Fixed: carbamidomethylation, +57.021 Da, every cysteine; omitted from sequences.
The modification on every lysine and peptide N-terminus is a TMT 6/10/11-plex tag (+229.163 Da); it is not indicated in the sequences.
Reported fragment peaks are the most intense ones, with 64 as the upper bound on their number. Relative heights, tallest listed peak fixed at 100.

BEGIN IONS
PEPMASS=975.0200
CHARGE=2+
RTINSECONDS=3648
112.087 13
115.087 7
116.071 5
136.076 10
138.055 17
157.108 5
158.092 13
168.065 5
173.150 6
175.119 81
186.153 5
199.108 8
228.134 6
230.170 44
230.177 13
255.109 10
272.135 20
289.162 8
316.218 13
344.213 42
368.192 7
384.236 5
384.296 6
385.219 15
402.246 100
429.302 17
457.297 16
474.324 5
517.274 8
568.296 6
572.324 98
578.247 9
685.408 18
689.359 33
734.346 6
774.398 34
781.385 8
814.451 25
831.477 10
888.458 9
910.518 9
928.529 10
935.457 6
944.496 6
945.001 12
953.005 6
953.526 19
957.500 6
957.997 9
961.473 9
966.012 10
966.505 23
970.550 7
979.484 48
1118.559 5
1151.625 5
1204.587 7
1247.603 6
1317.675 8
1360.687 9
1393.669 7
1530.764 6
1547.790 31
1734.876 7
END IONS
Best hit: NLDIERPTYTN[Deamidated]LNR [very high, 99%]
Modifications: deamidation on N11
Explained intensity: 80%
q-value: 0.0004
Neutral mass: 1948.025 Da
Residues whose order the peaks leave open: P7-T8, Y9-T10
Peak labels:
ion	m/z
y1	175.119
y2	289.162
y3	402.246
y4	517.274
y6	781.385
y8	979.484
y9++	568.296
y11++	689.359
b1	344.213
b2	457.297
b3	572.324
b4	685.408
b5	814.451
b6	970.550
b11	1547.790
b11++	774.398
y1-H2O	157.108
y1-NH3	158.092
y2-NH3	272.135
y3-H2O	384.236
y3-NH3	385.219
y8-H2O	961.473
y9-NH3	1118.559
y10-NH3	1247.603
y11-NH3	1360.687
b6-NH3	953.526
b8-NH3	1151.625
b11-NH3	1530.764
a1	316.218
a2	429.302
prec-H2O++	966.012
prec-NH3++	966.505
int. PT	199.108
int. LN	228.134
int. PTYTN[Deamidated]	578.247
immonium R-NH3	112.087
immonium Y	136.076
intact tag	230.170

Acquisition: The sample originates from Homo sapiens. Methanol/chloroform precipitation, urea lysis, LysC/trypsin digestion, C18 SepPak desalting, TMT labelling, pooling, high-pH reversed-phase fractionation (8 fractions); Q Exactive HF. Proteins were digested with trypsin. Tandem mass spectra were obtained on Q Exactive HF by means of HCD fragmentation.